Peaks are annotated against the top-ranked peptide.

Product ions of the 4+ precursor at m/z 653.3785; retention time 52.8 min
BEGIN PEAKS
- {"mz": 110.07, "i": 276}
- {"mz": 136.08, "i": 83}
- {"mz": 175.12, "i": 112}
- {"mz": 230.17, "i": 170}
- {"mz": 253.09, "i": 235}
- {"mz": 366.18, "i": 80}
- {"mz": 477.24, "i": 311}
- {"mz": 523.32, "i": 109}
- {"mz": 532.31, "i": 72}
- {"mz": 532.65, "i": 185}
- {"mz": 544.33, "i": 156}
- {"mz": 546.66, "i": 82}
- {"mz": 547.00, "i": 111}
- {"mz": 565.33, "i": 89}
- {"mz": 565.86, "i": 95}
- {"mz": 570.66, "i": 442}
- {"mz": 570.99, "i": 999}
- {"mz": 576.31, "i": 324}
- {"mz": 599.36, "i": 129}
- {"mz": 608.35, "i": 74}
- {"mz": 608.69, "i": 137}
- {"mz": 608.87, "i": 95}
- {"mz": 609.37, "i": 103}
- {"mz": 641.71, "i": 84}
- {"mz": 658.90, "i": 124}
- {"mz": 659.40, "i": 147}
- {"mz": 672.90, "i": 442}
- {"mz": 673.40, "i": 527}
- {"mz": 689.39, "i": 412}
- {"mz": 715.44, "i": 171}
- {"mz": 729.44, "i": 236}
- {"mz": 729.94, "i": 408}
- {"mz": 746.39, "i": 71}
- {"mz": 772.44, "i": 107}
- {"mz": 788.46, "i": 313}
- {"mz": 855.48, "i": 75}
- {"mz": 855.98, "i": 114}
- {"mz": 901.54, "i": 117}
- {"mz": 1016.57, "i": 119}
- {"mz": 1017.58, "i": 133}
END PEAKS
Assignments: 175.12 [y1 +R], 477.24 [y5], 576.31 [y6 +V], 689.39 [y7 +L], 788.46 [y8 +V], 901.54 [y9 +I], 1016.57 [y10 +D], 544.33 [b3 +DAK[TMT6plex]], 772.44 [b5 +LD], 608.87 [b7^2 +K[TMT6plex]S], 672.90 [b8^2 +Q], 729.44 [b9^2 +I], 532.31 [b10^3 +H], 855.48 [b11^2 +D], 570.66 [b11^3], 608.35 [b12^3 +I], 253.09 [internal-HD], 366.18 [internal-IHD], 110.07 [H immonium], 230.17 [tag ion], 608.69 [b12^3 M+1], 609.37 [b7^2 M+1], 673.40 [b8^2 M+1], 729.94 [b9^2 M+1], 855.98 [b11^2 M+1], 1017.58 [y10 M+1]
Leading candidate: DAK[TMT6plex]LDK[TMT6plex]SQIHDIVLVGGSTR
Conf.: 0.99
Alternatives: nothing close
Modifications: a TMT 6/10/11-plex tag on K3 and a TMT 6/10/11-plex tag on K6
Theoretical neutral mass: 2609.4906 Da
Mass error: -2.2 ppm
Intensity explained: 69%
Backbone bonds with an ion: 12 of 19
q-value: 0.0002
Protein: Heat shock cognate 71 kDa protein (HSPA8, P11142)
Protein positions: 323-342
Species: Homo sapiens
Order not fixed by the main ion series: D1-K3, L4-D5, K6-S7, G16-T19

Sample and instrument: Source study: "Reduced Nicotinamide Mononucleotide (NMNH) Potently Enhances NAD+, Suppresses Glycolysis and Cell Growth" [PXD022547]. The origin of the sample is Homo sapiens. Sample details: material: cultured cells. The protein sample was treated with trypsin for digestion. The instrument was Orbitrap Fusion Lumos, and the fragmentation method was HCD.